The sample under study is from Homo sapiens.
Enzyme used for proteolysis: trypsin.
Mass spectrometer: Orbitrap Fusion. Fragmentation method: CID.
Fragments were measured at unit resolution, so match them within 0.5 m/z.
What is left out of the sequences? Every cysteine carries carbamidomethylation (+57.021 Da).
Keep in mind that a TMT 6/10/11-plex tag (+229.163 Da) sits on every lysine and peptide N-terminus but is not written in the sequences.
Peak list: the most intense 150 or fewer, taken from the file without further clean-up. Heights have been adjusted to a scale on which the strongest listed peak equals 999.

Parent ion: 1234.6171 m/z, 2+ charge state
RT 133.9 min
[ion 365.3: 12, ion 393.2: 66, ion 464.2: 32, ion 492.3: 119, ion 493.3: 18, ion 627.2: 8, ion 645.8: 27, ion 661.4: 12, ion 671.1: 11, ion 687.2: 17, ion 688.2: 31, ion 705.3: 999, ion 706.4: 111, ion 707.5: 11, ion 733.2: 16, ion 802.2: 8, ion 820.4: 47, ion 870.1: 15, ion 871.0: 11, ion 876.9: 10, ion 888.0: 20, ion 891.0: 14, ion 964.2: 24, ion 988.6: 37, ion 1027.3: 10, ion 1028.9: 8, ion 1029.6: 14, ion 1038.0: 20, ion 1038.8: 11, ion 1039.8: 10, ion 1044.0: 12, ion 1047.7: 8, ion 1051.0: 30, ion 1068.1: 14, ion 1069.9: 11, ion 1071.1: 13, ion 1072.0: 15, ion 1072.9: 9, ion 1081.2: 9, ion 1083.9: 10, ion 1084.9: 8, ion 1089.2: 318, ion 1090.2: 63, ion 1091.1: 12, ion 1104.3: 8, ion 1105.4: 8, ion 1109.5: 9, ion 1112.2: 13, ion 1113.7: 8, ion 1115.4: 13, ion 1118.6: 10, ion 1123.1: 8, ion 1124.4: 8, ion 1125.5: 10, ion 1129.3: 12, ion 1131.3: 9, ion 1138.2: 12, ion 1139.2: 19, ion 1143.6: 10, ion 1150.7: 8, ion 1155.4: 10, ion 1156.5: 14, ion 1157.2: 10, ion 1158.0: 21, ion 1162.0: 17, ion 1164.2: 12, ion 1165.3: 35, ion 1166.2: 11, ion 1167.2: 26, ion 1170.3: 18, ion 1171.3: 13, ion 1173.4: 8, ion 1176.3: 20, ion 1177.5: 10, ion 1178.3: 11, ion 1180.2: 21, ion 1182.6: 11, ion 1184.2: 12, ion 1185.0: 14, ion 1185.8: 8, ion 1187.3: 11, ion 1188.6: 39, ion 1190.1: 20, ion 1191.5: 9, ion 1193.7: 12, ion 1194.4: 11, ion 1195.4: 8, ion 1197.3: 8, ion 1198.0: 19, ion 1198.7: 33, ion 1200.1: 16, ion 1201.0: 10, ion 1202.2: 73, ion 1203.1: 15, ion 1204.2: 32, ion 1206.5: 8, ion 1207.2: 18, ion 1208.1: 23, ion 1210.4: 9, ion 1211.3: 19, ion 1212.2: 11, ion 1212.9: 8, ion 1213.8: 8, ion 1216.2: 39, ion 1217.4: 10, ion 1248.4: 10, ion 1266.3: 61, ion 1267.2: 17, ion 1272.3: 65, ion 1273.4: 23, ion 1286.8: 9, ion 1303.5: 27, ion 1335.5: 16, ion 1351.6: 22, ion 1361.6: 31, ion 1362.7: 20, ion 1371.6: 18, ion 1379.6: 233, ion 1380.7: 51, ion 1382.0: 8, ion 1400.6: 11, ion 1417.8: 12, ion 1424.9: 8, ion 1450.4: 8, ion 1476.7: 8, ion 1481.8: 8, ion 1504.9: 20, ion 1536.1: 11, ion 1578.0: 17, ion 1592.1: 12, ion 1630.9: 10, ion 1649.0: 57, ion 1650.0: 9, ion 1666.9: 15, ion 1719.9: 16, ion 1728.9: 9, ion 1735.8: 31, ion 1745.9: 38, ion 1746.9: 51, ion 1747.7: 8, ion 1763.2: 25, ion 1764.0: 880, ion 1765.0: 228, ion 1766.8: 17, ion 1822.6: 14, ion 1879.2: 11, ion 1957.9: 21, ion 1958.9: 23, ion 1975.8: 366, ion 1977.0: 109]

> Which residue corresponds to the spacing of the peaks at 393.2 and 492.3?
Between the peaks lies a gap of 99.1, matching valine (V), for which the residue mass is 99.1.

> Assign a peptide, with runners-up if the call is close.
- YVPGSSGSSNTLPTADPFTGAGR (very strong)

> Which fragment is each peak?
  705.3 y7
  1089.2 y11
  1303.5 y13 +TL
  1735.8 y18
  393.2 b1 +Y
  492.3 b2 +V
  1165.3 b10
  1379.6 b12 +TL
  1764.0 b16
  688.2 y7-NH3
  1361.6 b12-H2O
  1745.9 b16-H2O
  1746.9 b16-NH3
  464.2 a2
  1351.6 a12
  493.3 b2 M+1
  706.4 y7 M+1
  1090.2 y11 M+1
  1166.2 b10 M+1
  1380.7 b12 M+1
  1747.7 b16-NH3 M+1
  1765.0 b16 M+1

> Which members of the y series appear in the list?
y7, y11, y13 and y18.

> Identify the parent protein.
Phospholipase A-2-activating protein (PLAA, Q9Y263), residues 477 to 499.

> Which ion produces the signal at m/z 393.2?
m/z 393.2 is b1: the first residue (Y), charge 1+.

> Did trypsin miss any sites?
No site was missed.